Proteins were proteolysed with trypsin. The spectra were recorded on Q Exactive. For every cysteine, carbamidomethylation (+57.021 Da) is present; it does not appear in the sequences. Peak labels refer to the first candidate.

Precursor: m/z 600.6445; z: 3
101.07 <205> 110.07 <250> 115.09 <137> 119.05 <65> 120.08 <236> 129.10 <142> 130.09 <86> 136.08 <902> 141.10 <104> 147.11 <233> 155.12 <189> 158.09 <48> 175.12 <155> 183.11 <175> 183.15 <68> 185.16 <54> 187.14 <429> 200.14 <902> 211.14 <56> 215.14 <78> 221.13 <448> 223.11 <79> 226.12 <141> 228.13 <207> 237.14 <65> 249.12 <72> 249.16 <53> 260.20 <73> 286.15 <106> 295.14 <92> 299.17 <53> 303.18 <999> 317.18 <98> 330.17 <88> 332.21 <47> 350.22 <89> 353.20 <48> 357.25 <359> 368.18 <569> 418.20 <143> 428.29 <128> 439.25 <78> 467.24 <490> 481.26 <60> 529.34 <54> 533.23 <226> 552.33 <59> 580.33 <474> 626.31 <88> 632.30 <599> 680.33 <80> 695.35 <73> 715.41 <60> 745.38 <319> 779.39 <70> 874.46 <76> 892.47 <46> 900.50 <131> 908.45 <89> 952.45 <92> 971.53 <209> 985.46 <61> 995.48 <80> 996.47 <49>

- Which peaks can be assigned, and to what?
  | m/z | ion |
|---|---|
| 101.07 | Imm-Q |
| 110.07 | Imm-H |
| 136.08 | Imm-Y |
| 158.09 | y1-NH3 |
| 175.12 | y1 |
| 183.15 | IP-CO internal |
| 211.14 | IP internal |
| 226.12 | PQ internal |
| 237.14 | HV internal |
| 286.15 | y2-NH3 |
| 303.18 | y2 |
| 350.22 | HVI internal |
| 368.18 | b3 |
| 418.20 | y3 |
| 439.25 | a4 |
| 467.24 | b4 |
| 481.26 | MHVI internal |
| 533.23 | y4 |
| 552.33 | a5 |
| 580.33 | b5 |
| 632.30 | y5 |
| 745.38 | y6 |
| 874.46 | b8-H2O |
| 892.47 | b8 |
| 908.45 | y7 |
| 995.48 | y8 |

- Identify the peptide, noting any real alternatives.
  VMHVIPQSYIVDDQR, probability 0.99
Probable co-eluting peptide: NIAGQWTAPIK (2+, m/z 599.83): y1 147.11, b2 228.13, y2 260.20, b3 299.17, y3 357.25, y4 428.29, y5 529.34, y6 715.41, y8 900.50, y9 971.53